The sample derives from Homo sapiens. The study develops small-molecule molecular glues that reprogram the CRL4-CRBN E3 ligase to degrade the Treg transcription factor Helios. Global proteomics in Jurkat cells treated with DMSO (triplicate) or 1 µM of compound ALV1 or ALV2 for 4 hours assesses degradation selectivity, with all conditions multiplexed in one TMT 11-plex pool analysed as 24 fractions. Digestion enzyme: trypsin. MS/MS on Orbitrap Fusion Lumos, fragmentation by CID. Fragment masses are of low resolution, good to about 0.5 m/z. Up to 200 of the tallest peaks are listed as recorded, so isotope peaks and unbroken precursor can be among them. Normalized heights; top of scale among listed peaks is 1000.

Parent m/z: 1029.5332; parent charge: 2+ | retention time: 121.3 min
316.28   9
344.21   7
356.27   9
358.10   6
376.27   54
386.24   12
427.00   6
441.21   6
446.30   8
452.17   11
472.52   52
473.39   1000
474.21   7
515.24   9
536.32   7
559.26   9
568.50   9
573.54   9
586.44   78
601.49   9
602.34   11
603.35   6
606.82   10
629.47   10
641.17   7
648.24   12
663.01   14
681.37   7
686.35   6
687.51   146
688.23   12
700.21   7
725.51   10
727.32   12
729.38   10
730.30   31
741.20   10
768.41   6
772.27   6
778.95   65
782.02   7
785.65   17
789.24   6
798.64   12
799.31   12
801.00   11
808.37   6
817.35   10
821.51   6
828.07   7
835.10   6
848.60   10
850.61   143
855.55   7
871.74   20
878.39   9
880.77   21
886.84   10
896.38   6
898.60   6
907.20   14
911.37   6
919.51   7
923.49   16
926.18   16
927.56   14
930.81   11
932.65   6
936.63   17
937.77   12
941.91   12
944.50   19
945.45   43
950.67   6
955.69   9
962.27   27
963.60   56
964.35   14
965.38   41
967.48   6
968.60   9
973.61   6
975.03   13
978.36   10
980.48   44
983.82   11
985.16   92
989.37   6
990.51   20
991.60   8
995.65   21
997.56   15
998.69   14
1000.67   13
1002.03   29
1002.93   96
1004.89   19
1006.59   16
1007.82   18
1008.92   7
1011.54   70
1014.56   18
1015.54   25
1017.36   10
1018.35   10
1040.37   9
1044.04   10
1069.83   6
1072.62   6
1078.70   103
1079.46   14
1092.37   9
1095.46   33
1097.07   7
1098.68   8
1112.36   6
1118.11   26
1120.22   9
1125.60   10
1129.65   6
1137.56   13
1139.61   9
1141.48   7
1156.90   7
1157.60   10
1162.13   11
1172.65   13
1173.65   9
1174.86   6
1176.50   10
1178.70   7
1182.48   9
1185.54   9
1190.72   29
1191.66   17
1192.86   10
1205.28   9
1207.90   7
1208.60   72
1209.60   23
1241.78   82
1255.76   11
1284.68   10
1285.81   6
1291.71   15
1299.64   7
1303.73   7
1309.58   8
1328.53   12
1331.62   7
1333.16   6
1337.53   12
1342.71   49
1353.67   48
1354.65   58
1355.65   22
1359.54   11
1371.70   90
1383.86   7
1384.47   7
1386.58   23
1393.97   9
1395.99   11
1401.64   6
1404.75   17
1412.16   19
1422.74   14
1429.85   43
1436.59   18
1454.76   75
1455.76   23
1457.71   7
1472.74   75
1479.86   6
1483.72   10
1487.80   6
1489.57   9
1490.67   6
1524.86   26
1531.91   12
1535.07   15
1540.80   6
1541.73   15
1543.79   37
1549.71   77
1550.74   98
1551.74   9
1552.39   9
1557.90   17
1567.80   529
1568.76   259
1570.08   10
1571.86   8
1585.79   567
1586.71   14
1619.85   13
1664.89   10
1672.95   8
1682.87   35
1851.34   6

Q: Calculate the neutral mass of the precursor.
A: In daltons, 2057.052, from (m/z − 1.00728) × 2.

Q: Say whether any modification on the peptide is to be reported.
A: Yes. The peptide carries the following: a TMT 6/10/11-plex tag on K16.

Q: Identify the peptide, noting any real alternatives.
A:
1. ASNLENSTYDLYTIPK[+229.1629], very high, 99%

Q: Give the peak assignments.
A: 376.27 is y1, 473.39 is y2, 586.44 is y3, 687.51 is y4, 850.61 is y5, 1078.70 is y7, 1241.78 is y8, 1342.71 is y9, 1429.85 is y10, 1543.79 is y11, 980.48 is b9, 1095.46 is b10, 1208.60 is b11, 1371.70 is b12, 1472.74 is b13, 1585.79 is b14, 1682.87 is b15, 985.16 is y15-H2O^2, 1190.72 is b11-H2O, 1353.67 is b12-H2O, 1354.65 is b12-NH3, 1454.76 is b13-H2O, 1567.80 is b14-H2O, 474.21 is y2+i, 1191.66 is b11-H2O+i, 1209.60 is b11+i, 1355.65 is b12-NH3+i, 1586.71 is b14+i

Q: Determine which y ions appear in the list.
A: y1, y2, y3, y4, y5, y7, y8, y9, y10 and y11.

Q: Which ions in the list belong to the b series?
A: b9, b10, b11, b12, b13, b14 and b15.